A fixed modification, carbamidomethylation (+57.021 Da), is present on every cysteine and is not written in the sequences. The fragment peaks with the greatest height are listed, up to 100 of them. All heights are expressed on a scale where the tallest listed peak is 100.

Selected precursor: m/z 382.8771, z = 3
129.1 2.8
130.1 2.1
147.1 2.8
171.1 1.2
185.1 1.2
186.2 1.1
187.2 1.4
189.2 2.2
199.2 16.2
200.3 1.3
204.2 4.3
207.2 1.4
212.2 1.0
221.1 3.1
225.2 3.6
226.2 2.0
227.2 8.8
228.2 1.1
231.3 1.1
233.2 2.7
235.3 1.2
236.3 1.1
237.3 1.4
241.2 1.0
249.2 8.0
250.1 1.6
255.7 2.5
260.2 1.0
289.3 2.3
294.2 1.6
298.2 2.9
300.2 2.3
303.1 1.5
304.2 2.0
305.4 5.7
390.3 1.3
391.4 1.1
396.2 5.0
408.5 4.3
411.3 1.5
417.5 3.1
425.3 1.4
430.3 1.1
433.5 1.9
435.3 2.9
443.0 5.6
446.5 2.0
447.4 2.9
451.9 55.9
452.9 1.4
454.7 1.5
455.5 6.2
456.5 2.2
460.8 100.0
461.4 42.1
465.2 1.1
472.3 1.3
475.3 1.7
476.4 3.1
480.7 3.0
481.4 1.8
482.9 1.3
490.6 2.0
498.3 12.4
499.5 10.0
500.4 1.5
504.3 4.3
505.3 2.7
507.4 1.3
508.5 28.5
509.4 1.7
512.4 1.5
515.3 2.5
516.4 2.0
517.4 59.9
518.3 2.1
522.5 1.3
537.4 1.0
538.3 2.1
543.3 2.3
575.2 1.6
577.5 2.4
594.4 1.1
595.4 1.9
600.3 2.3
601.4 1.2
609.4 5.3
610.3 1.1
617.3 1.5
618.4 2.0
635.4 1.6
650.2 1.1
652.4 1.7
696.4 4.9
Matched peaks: y(1)+ at 147.1; a(2)+ at 199.2; b(2)+ at 227.2; y(5)++ at 305.4; y(7)++ at 417.5; y(8)-H2O++ at 451.9; y(8)++ at 460.8; y(9)-H2O++ at 508.5; y(9)++ at 517.4; b(5)+ at 538.3; y(5)+ at 609.4; y(5)+ isotope at 610.3; y(6)+ at 696.4
Peptide matches:
  LLSHSPTTYK | 99%
Theoretical neutral mass: 1145.6081 Da
Precursor mass error: +1.2 ppm
Intensity explained: 56%
Neutral mass: 1145.609 Da
Order taken from the database: P6-Y9

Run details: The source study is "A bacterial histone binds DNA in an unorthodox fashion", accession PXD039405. Sample details: organism: Bdellovibrio bacteriovorus; material: cells; extract: sucrose gradient top fraction (soluble cytosolic proteins); method: LTQ Orbitrap Velos, CID, 120 min stepped gradient. Digestion of the proteins employed trypsin. Method used for fragmentation: CID. Fragment tolerance: 0.5 m/z.